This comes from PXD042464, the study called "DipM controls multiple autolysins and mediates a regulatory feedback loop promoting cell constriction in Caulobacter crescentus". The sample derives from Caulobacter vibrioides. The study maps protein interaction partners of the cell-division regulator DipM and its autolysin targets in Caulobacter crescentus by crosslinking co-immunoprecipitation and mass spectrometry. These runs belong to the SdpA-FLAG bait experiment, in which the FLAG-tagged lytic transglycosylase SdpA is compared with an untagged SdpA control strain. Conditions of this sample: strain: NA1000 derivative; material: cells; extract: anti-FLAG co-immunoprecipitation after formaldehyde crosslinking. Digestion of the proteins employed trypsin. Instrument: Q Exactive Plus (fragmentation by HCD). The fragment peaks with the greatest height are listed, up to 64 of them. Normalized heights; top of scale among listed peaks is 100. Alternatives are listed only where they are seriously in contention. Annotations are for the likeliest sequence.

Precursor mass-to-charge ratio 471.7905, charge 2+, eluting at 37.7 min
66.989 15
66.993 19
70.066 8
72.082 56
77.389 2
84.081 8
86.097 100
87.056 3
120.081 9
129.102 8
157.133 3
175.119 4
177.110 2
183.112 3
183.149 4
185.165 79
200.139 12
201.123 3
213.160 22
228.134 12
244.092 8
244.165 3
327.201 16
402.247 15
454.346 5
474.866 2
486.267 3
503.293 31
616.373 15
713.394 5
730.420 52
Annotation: y1 +R (175.119); y4 +GLG (402.247); y5 +T (503.293); y6 +L (616.373); y7 +N (730.420); b2 +VI (213.160); b3 +N (327.201); y5-NH3 (486.267); y7-NH3 (713.394); a2 (185.165); internal IN-CO (200.139); internal IN (228.134); V immonium (72.082); L/I immonium (86.097); N immonium (87.056)
Assignment: VINLTGLGR
Reliability: 0.99
PTMs: none
Molecular formula: C41H75N13O12
Theoretical neutral mass: 941.5658 Da
Intensity explained: 81%
Bonds covered: 5 of 8
Source protein: TonB-dependent receptor (CCNA_02910, A0A0H3CBS1)
Residues: 264-272
Taxon: Caulobacter vibrioides
Residues the ladder does not order: V1-I2, G6-G8